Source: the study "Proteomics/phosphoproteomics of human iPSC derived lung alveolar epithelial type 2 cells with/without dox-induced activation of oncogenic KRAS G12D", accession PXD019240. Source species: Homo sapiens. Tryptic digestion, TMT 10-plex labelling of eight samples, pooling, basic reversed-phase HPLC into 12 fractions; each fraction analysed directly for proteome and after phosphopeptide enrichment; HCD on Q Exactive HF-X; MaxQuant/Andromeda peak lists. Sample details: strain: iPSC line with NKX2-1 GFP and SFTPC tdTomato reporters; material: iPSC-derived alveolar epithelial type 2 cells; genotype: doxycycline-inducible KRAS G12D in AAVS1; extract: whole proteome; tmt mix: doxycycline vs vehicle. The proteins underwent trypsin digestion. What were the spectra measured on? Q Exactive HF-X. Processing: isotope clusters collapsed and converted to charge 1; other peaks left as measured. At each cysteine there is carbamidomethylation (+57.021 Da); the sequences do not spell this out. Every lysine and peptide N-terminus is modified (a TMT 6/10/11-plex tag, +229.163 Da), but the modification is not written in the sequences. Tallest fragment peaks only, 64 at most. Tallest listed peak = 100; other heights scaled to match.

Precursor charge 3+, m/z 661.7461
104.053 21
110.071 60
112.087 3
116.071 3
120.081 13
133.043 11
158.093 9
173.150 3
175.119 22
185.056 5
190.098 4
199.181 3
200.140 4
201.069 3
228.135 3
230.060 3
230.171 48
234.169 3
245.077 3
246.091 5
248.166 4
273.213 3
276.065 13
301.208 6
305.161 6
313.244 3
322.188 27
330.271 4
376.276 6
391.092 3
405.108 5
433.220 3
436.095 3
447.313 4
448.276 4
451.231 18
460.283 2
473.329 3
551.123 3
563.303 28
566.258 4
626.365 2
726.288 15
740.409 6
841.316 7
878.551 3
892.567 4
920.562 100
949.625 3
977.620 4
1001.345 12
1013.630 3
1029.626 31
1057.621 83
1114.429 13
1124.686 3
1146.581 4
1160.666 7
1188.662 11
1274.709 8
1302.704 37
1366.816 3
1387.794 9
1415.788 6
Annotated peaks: whole tag = 230.171, imm F = 120.081, y1 = 376.276, y2 = 447.313, b4 = 977.620, b5 = 1124.686, b3 = 878.551, a4 = 949.625, b7 = 1366.816
Proposed peptides: {"YKQVFIEAVAK": "90%"}
Molecular formula: C86[13C]12H158N17[15N]3O22
Matched intensity: 11%
Bond coverage: 6 of 10
Source protein: DNA topoisomerase 3-alpha (TOP3A, Q13472)
Taxon: Homo sapiens
Measured neutral mass: 1982.216 Da